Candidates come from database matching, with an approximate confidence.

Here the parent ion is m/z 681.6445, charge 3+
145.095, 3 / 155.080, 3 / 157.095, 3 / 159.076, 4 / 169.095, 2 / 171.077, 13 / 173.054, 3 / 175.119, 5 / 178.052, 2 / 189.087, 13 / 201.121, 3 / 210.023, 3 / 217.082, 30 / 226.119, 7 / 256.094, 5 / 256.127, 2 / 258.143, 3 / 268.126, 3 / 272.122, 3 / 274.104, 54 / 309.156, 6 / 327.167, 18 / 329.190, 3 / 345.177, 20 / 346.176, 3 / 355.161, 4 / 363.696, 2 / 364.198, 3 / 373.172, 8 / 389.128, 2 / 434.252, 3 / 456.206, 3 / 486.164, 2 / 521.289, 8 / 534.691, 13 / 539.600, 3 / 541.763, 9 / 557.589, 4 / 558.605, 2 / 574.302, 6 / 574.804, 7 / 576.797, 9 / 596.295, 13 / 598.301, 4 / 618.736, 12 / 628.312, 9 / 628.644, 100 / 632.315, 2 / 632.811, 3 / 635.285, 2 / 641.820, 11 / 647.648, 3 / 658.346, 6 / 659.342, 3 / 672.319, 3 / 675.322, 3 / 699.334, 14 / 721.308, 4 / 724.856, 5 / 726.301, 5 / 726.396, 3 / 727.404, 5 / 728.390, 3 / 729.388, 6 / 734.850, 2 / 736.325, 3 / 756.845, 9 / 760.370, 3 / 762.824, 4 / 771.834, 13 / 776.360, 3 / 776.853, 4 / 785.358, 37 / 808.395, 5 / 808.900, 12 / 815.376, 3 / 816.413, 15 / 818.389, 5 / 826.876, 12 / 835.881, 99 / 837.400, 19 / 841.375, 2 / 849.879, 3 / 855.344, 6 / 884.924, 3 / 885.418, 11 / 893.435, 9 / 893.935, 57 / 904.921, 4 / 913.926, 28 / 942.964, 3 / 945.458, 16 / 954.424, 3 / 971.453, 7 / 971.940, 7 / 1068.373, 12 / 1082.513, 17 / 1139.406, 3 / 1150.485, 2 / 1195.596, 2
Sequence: TDGVTGN(+0.98)DSLHESAHSMRK 0.99
Mods: deamidation on N7
Molecular formula: C81H131N27O33S
Calculated mass: 2041.9123 Da
Precursor error: -0.3 ppm
Explained intensity: 49%
Bond coverage: 15 of 18
Protein match: Collagen alpha-2(VI) chain (COL6A2, P12110)
Location: 948-966
Protein's organism: Homo sapiens
Stretches of unproven order: T1-D2, M17-K19
Ions assigned: y15++ = 835.881 | b3 = 274.104 | y14++ = 785.358 | b2 = 217.082 | y17++ = 913.926 | a4 = 345.177 | y9 = 1082.513 | y8 = 945.458 | y7 = 816.413 | y12++ = 699.334 | a2 = 189.087 | y15-H2O++ = 826.876 | y11++ = 641.820 | y16++ = 885.418 | y9++ = 541.763 | y13++ = 756.845 | b4 = 373.172 | y4 = 521.289 | y6 = 729.388 | y5 = 658.346 | b3-H2O = 256.094 | y17-H2O++ = 904.921 | b4-H2O = 355.161 | internal-TG = 159.076 | y10++ = 598.301 | internal-DG = 173.054 | y14-H2O++ = 776.360 | internal-GVT = 258.143 | internal-GV = 157.095 | internal-VT = 201.121 | internal-DGV = 272.122 | y11-H2O++ = 632.811 | b5-H2O = 456.206 | y3 = 434.252 | y10 = 1195.596 | internal-TGN(+0.98)D = 389.128

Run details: The sample was taken from Homo sapiens. Conditions of this sample: material: lung tissue; clinical group: adjacent non-malignant lung tissue; method: nanoLC-MS/MS, Q Exactive Plus, data-dependent, label-free. The spectra were recorded with HCD fragmentation.